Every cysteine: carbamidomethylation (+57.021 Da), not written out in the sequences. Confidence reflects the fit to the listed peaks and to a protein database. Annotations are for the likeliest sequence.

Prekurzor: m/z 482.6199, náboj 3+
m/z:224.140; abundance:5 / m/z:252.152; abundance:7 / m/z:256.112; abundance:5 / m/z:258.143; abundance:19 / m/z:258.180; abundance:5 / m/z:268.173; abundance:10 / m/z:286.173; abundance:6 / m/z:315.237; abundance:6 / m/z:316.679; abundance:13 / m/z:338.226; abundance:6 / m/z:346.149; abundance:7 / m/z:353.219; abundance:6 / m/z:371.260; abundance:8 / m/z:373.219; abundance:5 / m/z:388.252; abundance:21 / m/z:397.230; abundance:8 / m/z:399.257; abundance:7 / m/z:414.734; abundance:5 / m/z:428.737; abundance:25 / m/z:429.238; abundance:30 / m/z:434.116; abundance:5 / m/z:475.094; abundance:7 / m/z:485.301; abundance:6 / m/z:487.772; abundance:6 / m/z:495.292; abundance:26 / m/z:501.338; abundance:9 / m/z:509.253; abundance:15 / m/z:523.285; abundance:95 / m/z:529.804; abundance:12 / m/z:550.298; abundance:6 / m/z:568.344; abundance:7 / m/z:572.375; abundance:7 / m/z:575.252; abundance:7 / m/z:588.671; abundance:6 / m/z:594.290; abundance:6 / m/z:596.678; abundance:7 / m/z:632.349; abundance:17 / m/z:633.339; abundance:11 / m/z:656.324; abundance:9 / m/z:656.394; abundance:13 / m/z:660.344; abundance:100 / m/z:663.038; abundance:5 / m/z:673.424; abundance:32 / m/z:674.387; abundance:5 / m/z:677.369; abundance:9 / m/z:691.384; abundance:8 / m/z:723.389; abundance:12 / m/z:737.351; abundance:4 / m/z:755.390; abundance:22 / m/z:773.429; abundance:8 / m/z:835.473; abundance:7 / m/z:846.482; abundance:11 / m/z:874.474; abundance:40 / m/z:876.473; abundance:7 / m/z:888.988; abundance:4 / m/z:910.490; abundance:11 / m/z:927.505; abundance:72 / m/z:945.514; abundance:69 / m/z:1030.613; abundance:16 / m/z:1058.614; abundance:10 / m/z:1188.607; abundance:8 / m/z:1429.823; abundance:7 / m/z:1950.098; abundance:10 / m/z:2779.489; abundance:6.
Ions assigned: 388.252 y3 +LQK | 501.338 y4 +I | 572.375 y5 +A | 673.424 y6 +T | 523.285 b5 | 660.344 b6 +H | 773.429 b7 +L | 874.474 b8 +T | 945.514 b9 +A | 529.804 b10²⁺ +I | 258.143 y2-NH3 | 656.394 y6-NH3 | 224.140 b2-H2O | 428.737 b8-H2O²⁺ | 927.505 b9-H2O | 495.292 a5 | 632.349 a6 | 846.482 a8 | 286.173 LTA internal | 399.257 LTAI internal
Assignment: QLLGE[-18.0106]HLTAILQK
Reliability: 75%
Other candidates: none in contention
Neutral mass: 1444.838 Da

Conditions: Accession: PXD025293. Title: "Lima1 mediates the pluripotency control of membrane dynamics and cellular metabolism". This one is from Mus musculus. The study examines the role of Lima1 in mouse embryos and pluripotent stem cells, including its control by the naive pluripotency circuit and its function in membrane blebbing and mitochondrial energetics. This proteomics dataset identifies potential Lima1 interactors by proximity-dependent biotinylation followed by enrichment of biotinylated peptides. Sample details: treatment: proximity-dependent biotinylation of Lima1 interactors; extract: anti-biotin antibody enrichment of biotinylated peptides. The digesting enzyme was trypsin. Mass spectrometer used: timsTOF Pro. Note that fragments of known charge are reported as if singly charged.